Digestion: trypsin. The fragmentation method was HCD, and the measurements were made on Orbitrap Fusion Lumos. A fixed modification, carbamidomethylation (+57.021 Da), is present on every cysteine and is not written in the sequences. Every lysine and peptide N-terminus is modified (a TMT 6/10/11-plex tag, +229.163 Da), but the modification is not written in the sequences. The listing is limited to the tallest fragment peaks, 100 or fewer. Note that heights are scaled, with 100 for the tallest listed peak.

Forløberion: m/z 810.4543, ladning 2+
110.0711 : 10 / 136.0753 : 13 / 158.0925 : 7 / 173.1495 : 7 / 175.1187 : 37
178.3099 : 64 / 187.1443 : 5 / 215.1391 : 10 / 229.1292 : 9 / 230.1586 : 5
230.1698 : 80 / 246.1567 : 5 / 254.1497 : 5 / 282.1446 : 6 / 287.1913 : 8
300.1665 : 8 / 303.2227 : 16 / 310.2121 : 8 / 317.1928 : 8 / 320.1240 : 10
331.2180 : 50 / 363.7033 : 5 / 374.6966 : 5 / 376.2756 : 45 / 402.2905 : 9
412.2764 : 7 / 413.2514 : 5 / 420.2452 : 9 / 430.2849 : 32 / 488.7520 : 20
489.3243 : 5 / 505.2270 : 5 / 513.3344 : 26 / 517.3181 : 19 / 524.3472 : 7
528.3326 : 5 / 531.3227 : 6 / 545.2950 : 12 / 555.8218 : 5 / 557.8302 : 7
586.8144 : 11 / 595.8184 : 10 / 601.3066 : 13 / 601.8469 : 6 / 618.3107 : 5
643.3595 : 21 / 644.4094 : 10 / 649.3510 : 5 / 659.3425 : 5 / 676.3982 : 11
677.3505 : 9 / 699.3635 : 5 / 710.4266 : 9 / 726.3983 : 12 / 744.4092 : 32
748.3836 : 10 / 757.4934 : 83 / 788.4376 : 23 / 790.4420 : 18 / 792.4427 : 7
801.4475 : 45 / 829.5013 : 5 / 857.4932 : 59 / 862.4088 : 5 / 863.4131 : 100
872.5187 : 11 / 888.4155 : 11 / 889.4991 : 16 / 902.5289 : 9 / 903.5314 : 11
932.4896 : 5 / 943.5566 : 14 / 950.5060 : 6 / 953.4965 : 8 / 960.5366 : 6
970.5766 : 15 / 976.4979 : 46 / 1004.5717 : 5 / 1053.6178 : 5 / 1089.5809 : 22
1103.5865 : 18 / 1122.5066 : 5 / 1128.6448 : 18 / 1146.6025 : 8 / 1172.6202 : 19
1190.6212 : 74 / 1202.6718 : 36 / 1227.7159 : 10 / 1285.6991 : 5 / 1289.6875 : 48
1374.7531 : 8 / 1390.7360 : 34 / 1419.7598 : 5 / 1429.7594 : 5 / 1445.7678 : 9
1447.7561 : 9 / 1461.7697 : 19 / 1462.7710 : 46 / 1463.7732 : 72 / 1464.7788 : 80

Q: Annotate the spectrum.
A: y1 +R at 175.12, y2 +A at 246.16, y3 +A at 317.19, y5 +TL at 531.32, y6 +L at 644.41, y7 +I at 757.49, y8 +D at 872.52, y9 +A at 943.56, y10 +C at 1103.59, y11++ +S at 595.82, y12 +V at 1289.69, b1 +T at 331.22, b2 +V at 430.28, b3 +S at 517.32, b4 +C at 677.35, b5 +A at 748.38, b6 +D at 863.41, b7 +I at 976.50, b8 +L at 1089.58, b9 +T at 1190.62, b11 +LA at 1374.75, y1-NH3 at 158.09, y2-NH3 at 229.13, y3-NH3 at 300.17, y4-NH3 at 413.25, b2-H2O at 412.28, b4-H2O at 659.34, b9-H2O at 1172.62, b10-H2O at 1285.70, a1 at 303.22, a2 at 402.29, a3 at 489.32, a4 at 649.35, p-H2O++ at 801.45, internal-LT-CO at 187.14, internal-LT at 215.14, tag ion at 230.17

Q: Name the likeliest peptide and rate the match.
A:
#1 TVSCADILTLAAR (confidence 0.95)

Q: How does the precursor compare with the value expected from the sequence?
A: The deviation from the calculated m/z of 810.4530 is +1.6 ppm.